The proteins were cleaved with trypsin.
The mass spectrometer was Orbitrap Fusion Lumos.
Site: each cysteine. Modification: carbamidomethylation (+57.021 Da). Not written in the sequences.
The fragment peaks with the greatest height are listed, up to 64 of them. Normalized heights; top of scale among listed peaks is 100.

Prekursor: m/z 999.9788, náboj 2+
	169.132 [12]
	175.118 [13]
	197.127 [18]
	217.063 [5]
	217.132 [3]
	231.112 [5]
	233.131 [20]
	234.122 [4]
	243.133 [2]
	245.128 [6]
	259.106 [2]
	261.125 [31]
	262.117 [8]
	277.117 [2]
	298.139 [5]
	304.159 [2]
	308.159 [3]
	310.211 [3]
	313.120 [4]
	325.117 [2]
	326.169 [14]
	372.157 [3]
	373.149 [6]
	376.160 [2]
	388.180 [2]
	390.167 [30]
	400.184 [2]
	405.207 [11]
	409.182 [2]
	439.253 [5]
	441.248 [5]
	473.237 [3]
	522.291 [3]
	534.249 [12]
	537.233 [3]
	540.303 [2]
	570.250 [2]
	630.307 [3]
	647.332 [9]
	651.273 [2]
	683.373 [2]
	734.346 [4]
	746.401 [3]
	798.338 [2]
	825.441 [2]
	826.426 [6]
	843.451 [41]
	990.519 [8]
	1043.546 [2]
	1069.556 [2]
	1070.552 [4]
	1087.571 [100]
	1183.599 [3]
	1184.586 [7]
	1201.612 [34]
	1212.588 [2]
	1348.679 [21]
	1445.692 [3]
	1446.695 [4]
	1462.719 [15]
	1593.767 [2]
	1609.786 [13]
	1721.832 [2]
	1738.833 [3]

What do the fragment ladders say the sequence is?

Precursor: m/z 999.9788; charge: 2+; neutral mass: 1997.943 Da.

We read the y series from the C-terminus, starting from water plus a proton (19.018):
y1 175.118: +156.100 = R
y2 304.159: +129.041 = E
y3 405.207: +101.048 = T
y4 534.249: +129.042 = E
y5 647.332: +113.083 = L/I
y6 746.401: +99.069 = V
y7 843.451: +97.050 = P
y8 990.519: +147.068 = F
y9 1087.571: +97.052 = P
y10 1201.612: +114.041 = N
y11 1348.679: +147.067 = F
y12 1462.719: +114.040 = N
y13 1609.786: +147.067 = F
y14 1738.833: +129.047 = E
Step from the last y ion to MH+: 260.12 = a gap that fits L/I + M(+15.99), or P + Y (order open)

b ladder, read from the N-terminal end, beginning with a proton (1.007):
b2 261.125: +260.118 = a gap that fits L/I + M(+15.99), or P + Y (order open)
b3 390.167: +129.042 = E
b4 537.233: +147.066 = F
b5 651.273: +114.040 = N
b6 798.338: +147.065 = F

Partial sequence: <260.118>EFNFNPFPVLETER. L is written for L/I.

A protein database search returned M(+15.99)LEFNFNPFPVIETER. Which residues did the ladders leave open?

- M(+15.99)L: calculated 260.119, observed 260.118
Its calculated mass is 1997.956 Da, and the precursor gives 1997.943.

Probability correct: 99%
Ions assigned: 175.12 is y1, 197.13 is b2-CH4SO, 217.13 is PF-CO internal, 233.13 is a2, 234.12 is FN-CO internal, 243.13 is LE internal, 245.13 is PF internal, 259.11 is EF-H2O internal, 261.13 is b2, 262.12 is FN internal, 277.12 is EF internal, 304.16 is y2, 310.21 is PVI internal, 326.17 is b3-CH4SO, 372.16 is b3-H2O, 376.16 is NFN internal, 388.18 is y3-NH3, 390.17 is b3, 405.21 is y3, 409.18 is FNF internal, 439.25 is PVIE internal, 441.25 is PFPV internal, 473.24 is b4-CH4SO, 534.25 is y4, 537.23 is b4, 540.30 is PVIET internal, 630.31 is y5-NH3, 647.33 is y5, 651.27 is b5, 683.37 is PFPVIE internal, 734.35 is b6-CH4SO, 746.40 is y6, 798.34 is b6, 825.44 is y7-H2O, 826.43 is y7-NH3, 843.45 is y7, 990.52 is y8, 1069.56 is y9-H2O, 1070.55 is y9-NH3, 1087.57 is y9, 1183.60 is y10-H2O, 1184.59 is y10-NH3, 1201.61 is y10, 1348.68 is y11, 1445.69 is y12-NH3, 1446.70 is y12-NH3 13C, 1462.72 is y12, 1609.79 is y13, 1738.83 is y14